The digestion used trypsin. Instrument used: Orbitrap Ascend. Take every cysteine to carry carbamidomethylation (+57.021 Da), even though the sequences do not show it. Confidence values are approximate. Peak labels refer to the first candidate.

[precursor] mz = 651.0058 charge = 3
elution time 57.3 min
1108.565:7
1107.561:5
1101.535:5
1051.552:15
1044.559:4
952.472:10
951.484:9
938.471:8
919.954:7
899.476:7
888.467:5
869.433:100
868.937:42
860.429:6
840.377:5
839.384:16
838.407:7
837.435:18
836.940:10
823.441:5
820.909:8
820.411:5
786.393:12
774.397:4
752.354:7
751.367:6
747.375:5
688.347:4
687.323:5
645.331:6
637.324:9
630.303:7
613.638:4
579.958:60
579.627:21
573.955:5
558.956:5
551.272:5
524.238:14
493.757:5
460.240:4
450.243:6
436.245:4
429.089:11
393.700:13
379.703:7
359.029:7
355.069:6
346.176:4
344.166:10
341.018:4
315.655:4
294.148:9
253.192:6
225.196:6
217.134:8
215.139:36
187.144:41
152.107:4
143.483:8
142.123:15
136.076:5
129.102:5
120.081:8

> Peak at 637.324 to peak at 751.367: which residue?
Spacing 114.043 -> asparagine (N), residue mass 114.043.

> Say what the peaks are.
imm(F) 120.081
y1-H2O 129.102
a2 187.144
b2 215.139
y2 294.148
int. TPF 346.176
y4-CH4SO 460.240
y4 524.238
y15(3+) 579.627
int. PFTFH 630.303
y5 637.324
parent-NH3(3+) 645.331
int. PFTFHG 687.323
y6 751.367
y7-CH4SO 774.397
y14(2+) 820.411
y14(2+) M+1 820.909
y15-CH4SO(2+) 836.940
y15-CH4SO(2+) M+1 837.435
y15-NH3(2+) 860.429
y15(2+) 868.937
y8 951.484

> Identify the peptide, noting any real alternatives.
ITPFTFHGVISNITEM[+15.9949]K 99%